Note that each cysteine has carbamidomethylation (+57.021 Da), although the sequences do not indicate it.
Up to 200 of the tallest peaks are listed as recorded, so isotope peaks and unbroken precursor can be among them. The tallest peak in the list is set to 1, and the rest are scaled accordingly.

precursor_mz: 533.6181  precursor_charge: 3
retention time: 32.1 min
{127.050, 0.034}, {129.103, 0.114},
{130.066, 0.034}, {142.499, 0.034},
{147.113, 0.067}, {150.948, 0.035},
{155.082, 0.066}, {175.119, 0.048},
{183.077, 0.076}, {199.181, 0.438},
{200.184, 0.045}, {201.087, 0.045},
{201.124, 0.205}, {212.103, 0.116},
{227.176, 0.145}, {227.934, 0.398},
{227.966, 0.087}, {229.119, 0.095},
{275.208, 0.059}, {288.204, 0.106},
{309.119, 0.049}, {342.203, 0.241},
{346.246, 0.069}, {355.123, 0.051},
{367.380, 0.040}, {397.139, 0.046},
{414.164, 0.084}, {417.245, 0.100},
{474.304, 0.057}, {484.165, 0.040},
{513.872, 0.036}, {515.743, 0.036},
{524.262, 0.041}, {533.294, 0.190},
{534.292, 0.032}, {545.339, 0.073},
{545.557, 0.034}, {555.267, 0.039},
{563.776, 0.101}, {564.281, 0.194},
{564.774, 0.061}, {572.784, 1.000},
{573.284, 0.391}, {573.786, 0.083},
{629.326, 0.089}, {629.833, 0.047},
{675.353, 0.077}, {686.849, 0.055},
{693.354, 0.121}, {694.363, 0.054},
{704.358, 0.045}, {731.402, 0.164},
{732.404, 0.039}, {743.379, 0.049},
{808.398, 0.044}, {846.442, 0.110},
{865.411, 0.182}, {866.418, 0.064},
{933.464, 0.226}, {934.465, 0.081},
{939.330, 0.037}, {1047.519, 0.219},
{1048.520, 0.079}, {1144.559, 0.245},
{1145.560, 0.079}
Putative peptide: LLDLPNSDGEAQAKK, 99%
Modifications: none
Monoisotopic mass: 1597.8312 Da
Precursor error: +0.8 ppm
Backbone bonds with an ion: 12 of 14
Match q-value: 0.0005
Residues the ladder does not order: S7-D8, G9-E10
Explained peaks: 129.103 y1-H2O+, 147.113 y1+, 183.077 internal-EA-H2O, 199.181 a2+, 200.184 a2+ iso1, 201.087 internal-EA, 201.124 internal-LD-CO, 212.103 internal-PN, 227.176 b2+, 229.119 internal-LD, 275.208 y2+, 342.203 b3+, 346.246 y3+, 414.164 internal-PNSD, 474.304 y4+, 515.743 y10-NH3++, 524.262 y10++, 545.339 y5+, 563.776 y11-H2O++, 572.784 y11++, 573.284 y11++ iso1, 573.786 y11++ iso2, 629.326 y12++, 629.833 y12++ iso1, 731.402 y7+, 732.404 y7+ iso1, 743.379 y14++, 933.464 y9+, 934.465 y9+ iso1, 1144.559 y11+, 1145.560 y11+ iso1

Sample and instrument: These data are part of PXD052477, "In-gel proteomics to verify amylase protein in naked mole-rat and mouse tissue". The study covers Mus musculus and Heterocephalus glaber. Experimental condition: extract: in-gel tryptic digest. Peptides were produced with trypsin as the protease. Data were collected with HCD fragmentation on Orbitrap Exploris 480.